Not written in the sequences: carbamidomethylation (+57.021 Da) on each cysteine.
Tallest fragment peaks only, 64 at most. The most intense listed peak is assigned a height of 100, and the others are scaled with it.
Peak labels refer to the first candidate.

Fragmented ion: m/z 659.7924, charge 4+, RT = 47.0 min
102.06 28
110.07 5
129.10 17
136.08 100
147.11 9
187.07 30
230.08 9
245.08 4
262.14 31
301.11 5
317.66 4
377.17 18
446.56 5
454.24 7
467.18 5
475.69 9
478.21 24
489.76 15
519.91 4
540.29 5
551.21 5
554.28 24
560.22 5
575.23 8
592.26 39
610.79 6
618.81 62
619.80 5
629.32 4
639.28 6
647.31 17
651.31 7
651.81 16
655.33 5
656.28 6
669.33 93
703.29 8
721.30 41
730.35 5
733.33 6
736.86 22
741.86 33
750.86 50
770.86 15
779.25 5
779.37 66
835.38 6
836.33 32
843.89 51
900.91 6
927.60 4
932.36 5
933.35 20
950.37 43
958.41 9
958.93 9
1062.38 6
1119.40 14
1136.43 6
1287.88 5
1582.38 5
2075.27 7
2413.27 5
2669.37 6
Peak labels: 147.11 is y(1), 262.14 is y(2), 377.17 is y(3), 478.21 is y(4), 592.26 is y(5), 721.30 is y(6), 836.33 is y(7), 950.37 is y(8), 475.69 is y(8)²⁺, 1136.43 is y(10), 454.24 is b(7)²⁺, 489.76 is b(8)²⁺, 554.28 is b(9)²⁺, 618.81 is b(10)²⁺, 669.33 is b(11)²⁺, 750.86 is b(12)²⁺, 779.37 is b(13)²⁺, 519.91 is b(13)³⁺, 843.89 is b(14)²⁺, 900.91 is b(15)²⁺, 639.28 is b(16)³⁺, 129.10 is y(1)-H2O, 575.23 is y(5)-NH3, 703.29 is y(6)-H2O, 932.36 is y(8)-H2O, 933.35 is y(8)-NH3, 1062.38 is y(9)-NH3, 1119.40 is y(10)-NH3, 741.86 is b(12)-H2O²⁺, 770.86 is b(13)-NH3²⁺, 835.38 is b(14)-NH3²⁺, 187.07 is internal GE, 230.08 is internal ND, 245.08 is internal DE, 301.11 is internal GEN, 102.06 is imm E, 110.07 is imm H, 136.08 is imm Y
First choice: KRELEHNAEETYGENDENTDDK
Estimated probability: 0.99
Modified residues: none
Elemental formula: C106H162N32O47
Monoisotopic mass: 2635.1270 Da
Mass error: +5.1 ppm
Share of listed intensity explained: 84%
Protein match: Golgi integral membrane protein 4 (GOLIM4, O00461)
Organism: Homo sapiens
Observed mass: 2635.140 Da
Order not shown by the fragments: K1-N7

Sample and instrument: Sample: Homo sapiens. Sample conditions: material: colorectal tissue, microdissected cells (FFPE); clinical group: adenoma. Cleavage enzyme: trypsin. The experiment used HCD for fragmentation.